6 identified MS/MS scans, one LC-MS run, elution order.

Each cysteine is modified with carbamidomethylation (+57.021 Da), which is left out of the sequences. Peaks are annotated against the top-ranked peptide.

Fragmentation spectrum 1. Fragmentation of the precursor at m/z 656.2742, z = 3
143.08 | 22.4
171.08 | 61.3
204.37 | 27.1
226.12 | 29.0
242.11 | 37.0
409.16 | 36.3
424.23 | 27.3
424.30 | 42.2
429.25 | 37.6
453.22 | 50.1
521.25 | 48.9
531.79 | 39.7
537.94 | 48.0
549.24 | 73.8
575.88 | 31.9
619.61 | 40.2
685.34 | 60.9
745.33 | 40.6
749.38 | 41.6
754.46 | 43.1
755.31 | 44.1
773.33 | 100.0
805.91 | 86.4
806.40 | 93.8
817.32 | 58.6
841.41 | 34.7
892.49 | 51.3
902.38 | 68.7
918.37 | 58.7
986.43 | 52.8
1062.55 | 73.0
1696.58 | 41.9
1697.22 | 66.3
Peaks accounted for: 773.33: b7; 902.38: b8; 918.37: y7; 817.32: y6; 409.16: y6++
Peptide: SRGPTCNEFTGQCHCR
Certainty: high
Not ruled out: none

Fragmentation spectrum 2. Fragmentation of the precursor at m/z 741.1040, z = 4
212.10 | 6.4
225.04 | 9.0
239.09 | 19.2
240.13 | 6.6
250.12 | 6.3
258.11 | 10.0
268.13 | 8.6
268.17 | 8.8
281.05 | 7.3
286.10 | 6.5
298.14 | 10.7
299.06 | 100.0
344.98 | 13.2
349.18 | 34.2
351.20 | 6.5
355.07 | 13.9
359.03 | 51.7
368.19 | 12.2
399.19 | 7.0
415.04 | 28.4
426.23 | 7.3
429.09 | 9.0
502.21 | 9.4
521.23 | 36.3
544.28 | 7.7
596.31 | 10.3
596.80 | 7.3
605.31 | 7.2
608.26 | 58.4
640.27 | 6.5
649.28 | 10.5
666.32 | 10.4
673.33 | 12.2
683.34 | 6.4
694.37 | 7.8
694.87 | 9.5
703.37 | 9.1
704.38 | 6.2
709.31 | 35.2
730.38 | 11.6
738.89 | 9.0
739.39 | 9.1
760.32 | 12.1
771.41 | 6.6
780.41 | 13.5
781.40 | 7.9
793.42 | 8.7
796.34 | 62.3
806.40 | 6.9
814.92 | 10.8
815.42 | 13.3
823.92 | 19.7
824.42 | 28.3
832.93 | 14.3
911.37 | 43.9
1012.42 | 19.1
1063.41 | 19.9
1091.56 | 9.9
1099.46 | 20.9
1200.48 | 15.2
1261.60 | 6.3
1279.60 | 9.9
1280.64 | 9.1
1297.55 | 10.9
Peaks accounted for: 796.34: y8; 608.26: y6; 911.37: y9; 521.23: y5; 709.31: y7; 349.18: y3; 824.42: b16-NH3++; 1099.46: y11; 823.92: b16-H2O++; 1012.42: y10; 832.93: b16++; 780.41: b15-H2O++; 368.19: b3-H2O; 730.38: b14-NH3++; 1297.55: y13; 298.14: int. PAE; 649.28: y13++; 596.31: b11-H2O++; 258.11: b2; 1279.60: y26-H2O++; 694.87: b13-H2O++ M+1; 502.21: int. PTSTD; 739.39: b14++ M+1; 703.37: b13++; 738.89: b14++; 268.17: int. PVA; 793.42: b7-H2O; 694.37: b13-H2O++; 426.23: int. EKPA; 605.31: b11++; 399.19: int. PAET; 640.27: y13-H2O++; 683.34: b6
Peptide: QEKPAEKPAETPVATSPTSTDSTSGDSSR
Certainty: very high
Not ruled out: none

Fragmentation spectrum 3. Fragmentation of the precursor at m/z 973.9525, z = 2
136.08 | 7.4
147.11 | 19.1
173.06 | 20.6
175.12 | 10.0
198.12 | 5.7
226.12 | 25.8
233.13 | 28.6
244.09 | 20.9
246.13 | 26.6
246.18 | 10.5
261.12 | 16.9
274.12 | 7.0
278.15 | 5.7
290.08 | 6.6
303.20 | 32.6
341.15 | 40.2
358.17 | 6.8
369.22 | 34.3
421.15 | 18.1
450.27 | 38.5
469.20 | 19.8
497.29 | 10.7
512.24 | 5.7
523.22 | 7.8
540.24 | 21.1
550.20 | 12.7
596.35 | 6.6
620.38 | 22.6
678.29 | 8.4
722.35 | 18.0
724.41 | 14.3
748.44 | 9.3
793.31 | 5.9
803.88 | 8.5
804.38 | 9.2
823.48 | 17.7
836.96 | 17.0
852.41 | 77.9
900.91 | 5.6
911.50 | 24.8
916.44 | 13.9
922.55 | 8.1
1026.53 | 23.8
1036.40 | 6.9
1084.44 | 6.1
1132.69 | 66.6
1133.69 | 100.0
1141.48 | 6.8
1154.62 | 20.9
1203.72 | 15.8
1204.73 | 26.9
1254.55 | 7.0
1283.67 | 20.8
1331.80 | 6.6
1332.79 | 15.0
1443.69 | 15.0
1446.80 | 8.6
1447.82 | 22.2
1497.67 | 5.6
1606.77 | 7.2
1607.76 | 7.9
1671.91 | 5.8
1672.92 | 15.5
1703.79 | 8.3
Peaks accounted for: 852.41: y14++; 341.15: b4; 450.27: y4; 303.20: y3; 233.13: int. PY-CO; 226.12: int. GAP; 911.50: y8; 1026.53: y9; 620.38: y6; 1154.62: y10; 244.09: b3; 1283.67: y11; 173.06: b2; 147.11: y1; 421.15: int. PYC; 722.35: y12++; 261.12: int. PY; 1443.69: y12; 916.44: y16++; 550.20: int. PYCE; 246.18: y2; 748.44: y7; 804.38: y13++ M+1; 803.88: y13++; 678.29: int. PYCEK; 1607.76: y13 M+1; 136.08: imm. Y; 1606.77: y13; 1036.40: b9; 290.08: int. CE
Peptide: DGAPYCEKDYQGLFGVK
Certainty: very high
Not ruled out: none
Probably co-isolated: CLPQDQAPLVVQVQPPR [z=2] - 175.12: y1; 274.12: b2; 369.22: y3; 497.29: y4; 596.35: y5; 724.41: y6; 823.48: y7; 1132.69: y10; 1203.72: y11; 1446.80: y13

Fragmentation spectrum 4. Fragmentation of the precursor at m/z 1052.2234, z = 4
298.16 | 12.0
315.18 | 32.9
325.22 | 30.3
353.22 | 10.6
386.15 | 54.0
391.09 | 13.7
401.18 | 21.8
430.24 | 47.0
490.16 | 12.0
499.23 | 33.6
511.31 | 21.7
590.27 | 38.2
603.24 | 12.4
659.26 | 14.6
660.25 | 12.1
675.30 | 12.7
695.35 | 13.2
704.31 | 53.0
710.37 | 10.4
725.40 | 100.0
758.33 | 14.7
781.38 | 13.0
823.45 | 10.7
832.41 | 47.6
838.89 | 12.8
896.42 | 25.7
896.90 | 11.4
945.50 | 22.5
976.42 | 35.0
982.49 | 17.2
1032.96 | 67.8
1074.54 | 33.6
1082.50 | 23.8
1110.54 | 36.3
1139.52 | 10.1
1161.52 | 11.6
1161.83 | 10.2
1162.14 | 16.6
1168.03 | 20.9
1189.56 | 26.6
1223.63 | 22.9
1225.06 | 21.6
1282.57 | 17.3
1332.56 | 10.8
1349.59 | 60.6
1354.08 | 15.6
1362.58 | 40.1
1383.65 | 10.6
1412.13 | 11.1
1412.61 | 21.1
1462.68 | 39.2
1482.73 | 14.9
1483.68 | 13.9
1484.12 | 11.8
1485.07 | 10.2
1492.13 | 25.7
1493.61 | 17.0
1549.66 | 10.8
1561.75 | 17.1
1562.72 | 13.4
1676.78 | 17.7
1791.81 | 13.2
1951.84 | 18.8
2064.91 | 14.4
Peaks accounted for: 725.40: b6; 1032.96: y17++; 1349.59: y11; 386.15: int. PCQ; 704.31: y6; 832.41: y7; 430.24: y4; 1362.58: y23++; 1462.68: y12; 590.27: y5; 1110.54: b9; 976.42: y16++; 499.23: int. PCQI; 1074.54: y9; 315.18: y3-H2O; 325.22: int. KPV; 1189.56: y10; 1492.13: y25++; 1082.50: y18++; 1223.63: b10; 945.50: y8; 401.18: b3; 511.31: int. VWKP; 1225.06: y21++; 1168.03: y20++; 1951.84: y16; 1676.78: y14; 1282.57: y22++; 982.49: b8; 1561.75: y13; 1354.08: y23-NH3++; 1482.73: b12; 758.33: int. PCQICV; 659.26: int. PCQIC; 2064.91: y17; 391.09: int. CDD; 695.35: int. PVPCQI; 1791.81: y15; 781.38: y13++; 838.89: y14++; 675.30: y11++; 490.16: int. CDDV; 1412.13: y24++; 1332.56: y11-NH3; 1383.65: b11; 1139.52: y19++
Peptide: DVWKPVPCQICVCDNGNVLCDDVICDEIKNCPSAR
Certainty: very high
Not ruled out: none

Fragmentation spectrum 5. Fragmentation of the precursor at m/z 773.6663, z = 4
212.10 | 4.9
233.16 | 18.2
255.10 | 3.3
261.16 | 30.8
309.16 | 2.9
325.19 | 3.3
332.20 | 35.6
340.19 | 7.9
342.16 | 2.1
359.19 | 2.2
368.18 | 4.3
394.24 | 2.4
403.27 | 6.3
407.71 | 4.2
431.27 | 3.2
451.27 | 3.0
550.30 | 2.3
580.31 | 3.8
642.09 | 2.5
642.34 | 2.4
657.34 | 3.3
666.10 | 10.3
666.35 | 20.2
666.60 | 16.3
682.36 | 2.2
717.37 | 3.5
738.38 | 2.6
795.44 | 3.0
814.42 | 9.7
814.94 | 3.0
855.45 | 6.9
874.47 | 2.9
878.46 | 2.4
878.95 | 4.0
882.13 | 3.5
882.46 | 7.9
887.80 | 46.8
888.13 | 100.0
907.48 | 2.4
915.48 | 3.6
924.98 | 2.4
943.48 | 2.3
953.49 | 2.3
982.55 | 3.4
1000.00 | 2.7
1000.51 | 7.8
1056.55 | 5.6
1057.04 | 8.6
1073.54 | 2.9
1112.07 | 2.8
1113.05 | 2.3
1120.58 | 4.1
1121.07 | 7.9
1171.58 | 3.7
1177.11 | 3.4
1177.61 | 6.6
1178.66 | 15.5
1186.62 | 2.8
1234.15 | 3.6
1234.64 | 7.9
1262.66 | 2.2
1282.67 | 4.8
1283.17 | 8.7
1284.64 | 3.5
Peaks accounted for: 888.13: y23+++ M+1; 887.80: y23+++; 332.20: b3; 261.16: b2; 233.16: a2; 814.42: y6; 1283.17: y22++ M+1; 1121.07: y19++ M+1; 1234.64: y21++ M+1; 855.45: y22+++; 1177.61: y20++ M+1; 403.27: a4; 1056.55: y18++; 212.10: int. PN; 1282.67: y22++; 407.71: y6++; 1120.58: y19++; 580.31: y4; 915.48: y7; 1234.15: y21++; 1284.64: y11-NH3; 717.37: y5; 1177.11: y20++; 325.19: int. PNL; 431.27: b4; 451.27: y3; 1073.54: y9; 309.16: int. PPN; 1112.07: y19-NH3++; 1186.62: y10; 1000.00: y17++; 878.46: y15++; 550.30: int. PPNLQ; 359.19: y5++
Peptide: LFAVPPNLQLNEQGLRDIASTPHELYR
Certainty: very high
Not ruled out: none

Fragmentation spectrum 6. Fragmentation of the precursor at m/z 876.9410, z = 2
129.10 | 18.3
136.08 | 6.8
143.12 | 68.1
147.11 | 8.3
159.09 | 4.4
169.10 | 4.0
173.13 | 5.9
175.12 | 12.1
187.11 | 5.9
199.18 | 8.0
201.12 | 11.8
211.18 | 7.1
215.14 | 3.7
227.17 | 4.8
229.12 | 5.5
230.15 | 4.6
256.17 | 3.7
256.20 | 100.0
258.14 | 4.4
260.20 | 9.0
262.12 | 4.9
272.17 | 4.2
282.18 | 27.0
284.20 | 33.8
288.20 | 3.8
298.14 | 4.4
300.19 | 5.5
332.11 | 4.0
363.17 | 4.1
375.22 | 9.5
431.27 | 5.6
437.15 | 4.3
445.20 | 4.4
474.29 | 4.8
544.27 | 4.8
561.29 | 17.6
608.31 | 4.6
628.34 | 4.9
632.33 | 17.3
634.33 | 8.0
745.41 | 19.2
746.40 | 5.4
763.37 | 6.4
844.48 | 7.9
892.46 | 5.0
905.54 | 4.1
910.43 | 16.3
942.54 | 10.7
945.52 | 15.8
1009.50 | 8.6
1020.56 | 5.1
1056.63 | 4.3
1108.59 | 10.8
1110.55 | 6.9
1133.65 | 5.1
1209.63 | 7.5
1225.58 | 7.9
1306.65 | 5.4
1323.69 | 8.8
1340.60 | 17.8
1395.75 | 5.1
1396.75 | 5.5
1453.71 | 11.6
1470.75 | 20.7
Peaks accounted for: 282.18: b3-H2O; 129.10: y1-H2O; 1340.60: y11; 910.43: y7; 1453.71: y12; 375.22: y3; 1009.50: y8; 147.11: y1; 634.33: y5; 1225.58: y10; 1110.55: y9; 763.37: y6; 187.11: b2; 300.19: b3; 474.29: y4; 258.14: y2-H2O; 437.15: int. FEC; 332.11: int. DDT; 169.10: b2-H2O
Peptide: VSLLDDTVFECVVEK
Certainty: very high
Not ruled out: none

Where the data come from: Species of origin: Sus scrofa domesticus. Decellularized porcine heart extracellular matrix (HEM) hydrogel, used as a scaffold for engineered human cardiac tissues, was profiled by bottom-up proteomics. The design tests reproducibility across production batches from one donor (A#1–A#3) and across different donor hearts (A, B, C). Porcine hearts decellularized and processed to ECM hydrogel; bottom-up proteomics digestion; LC-MS/MS on Q Exactive HF. Conditions of this sample: material: decellularized heart extracellular matrix hydrogel. Peptides were produced with trypsin as the protease. Note that the data were acquired on Q Exactive HF with HCD fragmentation.